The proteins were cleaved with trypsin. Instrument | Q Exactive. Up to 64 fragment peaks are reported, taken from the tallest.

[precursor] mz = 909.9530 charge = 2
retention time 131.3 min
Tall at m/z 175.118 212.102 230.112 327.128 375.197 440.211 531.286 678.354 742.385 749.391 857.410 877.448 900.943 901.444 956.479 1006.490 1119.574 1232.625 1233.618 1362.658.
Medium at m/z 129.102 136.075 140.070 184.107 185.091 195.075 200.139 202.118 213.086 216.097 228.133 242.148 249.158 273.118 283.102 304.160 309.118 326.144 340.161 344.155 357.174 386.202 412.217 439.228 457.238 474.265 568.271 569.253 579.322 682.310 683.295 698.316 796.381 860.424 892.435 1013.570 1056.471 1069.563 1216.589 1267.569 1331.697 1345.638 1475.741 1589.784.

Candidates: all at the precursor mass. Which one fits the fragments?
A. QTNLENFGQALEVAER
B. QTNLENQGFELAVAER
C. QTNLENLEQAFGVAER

C.

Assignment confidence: 99%
Marked peaks: 175.12 [y1]; 200.14 [internal NL-28]; 202.12 [a2]; 212.10 [b2-18]; 213.09 [b2-17]; 216.10 [internal TN]; 228.13 [internal NL]; 230.11 [b2]; 304.16 [y2]; 326.14 [b3-18]; 327.13 [b3-17]; 344.16 [b3]; 357.17 [internal NLE]; 375.20 [y3]; 439.23 [y8(2+)]; 440.21 [b4-17]; 457.24 [b4]; 474.27 [y4]; 531.29 [y5]; 568.27 [b5-18]; 569.25 [b5-17]; 678.35 [y6]; 682.31 [b6-18]; 683.30 [b6-17]; 749.39 [y7]; 796.38 [b7-17]; 860.42 [y8-17]; 877.45 [y8]; 900.94 [parent-18(2+)]; 901.44 [parent-17(2+)]; 1006.49 [y9]; 1119.57 [y10]; 1216.59 [y11-17]; 1233.62 [y11]; 1345.64 [b12]; 1362.66 [y12]; 1475.74 [y13]; 1589.78 [y14]